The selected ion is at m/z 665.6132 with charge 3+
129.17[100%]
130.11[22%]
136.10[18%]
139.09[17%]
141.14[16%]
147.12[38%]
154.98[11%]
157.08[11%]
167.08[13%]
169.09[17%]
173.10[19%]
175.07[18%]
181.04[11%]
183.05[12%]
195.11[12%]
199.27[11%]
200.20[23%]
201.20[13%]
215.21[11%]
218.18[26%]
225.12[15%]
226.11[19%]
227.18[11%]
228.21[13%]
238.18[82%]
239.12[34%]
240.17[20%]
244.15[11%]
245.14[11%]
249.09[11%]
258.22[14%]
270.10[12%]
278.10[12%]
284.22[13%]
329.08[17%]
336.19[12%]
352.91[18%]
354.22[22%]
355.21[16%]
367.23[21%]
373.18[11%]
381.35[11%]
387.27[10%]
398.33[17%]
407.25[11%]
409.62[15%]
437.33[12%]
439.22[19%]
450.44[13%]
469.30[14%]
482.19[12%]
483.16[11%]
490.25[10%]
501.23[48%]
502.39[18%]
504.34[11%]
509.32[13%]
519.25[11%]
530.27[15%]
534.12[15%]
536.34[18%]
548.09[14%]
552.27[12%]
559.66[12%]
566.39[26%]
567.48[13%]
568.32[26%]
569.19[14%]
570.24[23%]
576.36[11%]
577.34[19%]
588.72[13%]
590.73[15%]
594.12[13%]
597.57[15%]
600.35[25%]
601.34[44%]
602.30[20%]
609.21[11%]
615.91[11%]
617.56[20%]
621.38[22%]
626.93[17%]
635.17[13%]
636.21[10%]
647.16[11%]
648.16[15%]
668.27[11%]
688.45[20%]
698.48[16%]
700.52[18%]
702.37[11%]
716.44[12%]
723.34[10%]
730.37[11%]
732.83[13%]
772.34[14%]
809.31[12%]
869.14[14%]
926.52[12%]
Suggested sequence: S(ph)PAEAKS(ph)PATVKS(ph)PGEAK
Reliability: 80%
Not ruled out: S(ph)PAEAKS(ph)PAT(ph)VKSPGEAK (10%); S(ph)PAEAKSPAT(ph)VKS(ph)PGEAK (10%)
Same sequence; the site is what is uncertain.
Observed mass: 1993.818 Da
Identified fragments (best match):
147.12,y1
218.18,y2
501.23,y5
668.27,y6
730.37,y13 2+
336.19,b3
600.35,b11 2+
129.17,y1-H2O
570.24,y6-H3PO4
167.08,b2-H3PO4
238.18,b3-H3PO4
367.23,b4-H3PO4 or b7-H3PO4 2+
502.39,y5 isotope

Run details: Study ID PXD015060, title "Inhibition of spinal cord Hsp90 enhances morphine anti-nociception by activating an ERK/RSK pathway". The sample was obtained from Mus musculus. Experimental condition: material: spinal cord lysate; extract: SDS-PAGE gel slice, in-gel trypsin digest. Source instrument: Orbitrap Fusion Lumos. Fragment masses are of low resolution, good to about 0.5 m/z.